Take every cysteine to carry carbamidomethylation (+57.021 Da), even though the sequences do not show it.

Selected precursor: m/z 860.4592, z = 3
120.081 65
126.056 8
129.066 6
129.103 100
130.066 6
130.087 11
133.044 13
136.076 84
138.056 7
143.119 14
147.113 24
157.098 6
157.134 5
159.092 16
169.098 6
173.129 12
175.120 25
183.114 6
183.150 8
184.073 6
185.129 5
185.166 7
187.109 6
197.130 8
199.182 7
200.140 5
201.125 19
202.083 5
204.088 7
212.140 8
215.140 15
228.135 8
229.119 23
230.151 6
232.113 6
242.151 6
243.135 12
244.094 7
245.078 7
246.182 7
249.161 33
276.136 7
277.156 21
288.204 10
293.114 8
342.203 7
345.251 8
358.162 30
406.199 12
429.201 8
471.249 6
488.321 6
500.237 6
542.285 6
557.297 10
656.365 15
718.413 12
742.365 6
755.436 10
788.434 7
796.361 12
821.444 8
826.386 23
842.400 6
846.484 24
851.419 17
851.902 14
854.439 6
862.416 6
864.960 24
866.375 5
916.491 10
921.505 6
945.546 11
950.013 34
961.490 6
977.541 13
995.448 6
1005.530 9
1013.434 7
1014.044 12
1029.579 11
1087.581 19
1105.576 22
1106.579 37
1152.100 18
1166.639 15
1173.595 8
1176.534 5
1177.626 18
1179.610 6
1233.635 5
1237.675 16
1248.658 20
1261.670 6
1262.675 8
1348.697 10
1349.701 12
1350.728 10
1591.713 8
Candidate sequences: {"IYEFQGISYQIAHLQTQLEAAR": "99%"}
Modifications: none
Calculated mass: 2578.3180 Da
Bond coverage: 14 of 21
Organism: Bombyx mori
Measured neutral mass: 2578.356 Da
Residues whose order the peaks leave open: Y9-I11, T16-A21
Ion assignments: 175.120 y1 | 788.434 y7 | 916.491 y8 | 1029.579 y9 | 1166.639 y10 | 1237.675 y11 | 821.444 y14^2+ | 864.960 y15^2+ | 921.505 y16^2+ | 950.013 y17^2+ | 1014.044 y18^2+ | 1087.581 y19^2+ | 1152.100 y20^2+ | 1233.635 y21^2+ | 277.156 b2 | 406.199 b3 | 1005.530 y18-17^2+ | 249.161 a2 | 854.439 p-18^3+ | 120.081 imm. F | 136.076 imm. Y

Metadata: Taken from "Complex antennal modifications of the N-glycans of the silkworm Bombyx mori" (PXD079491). Organism(s): Bombyx mori. Conditions of this sample: extract: HILIC glycopeptide enrichment, trypsin in-solution digest. Protein digestion was performed with trypsin. The spectra come from Q Exactive HF, and fragmentation was by HCD.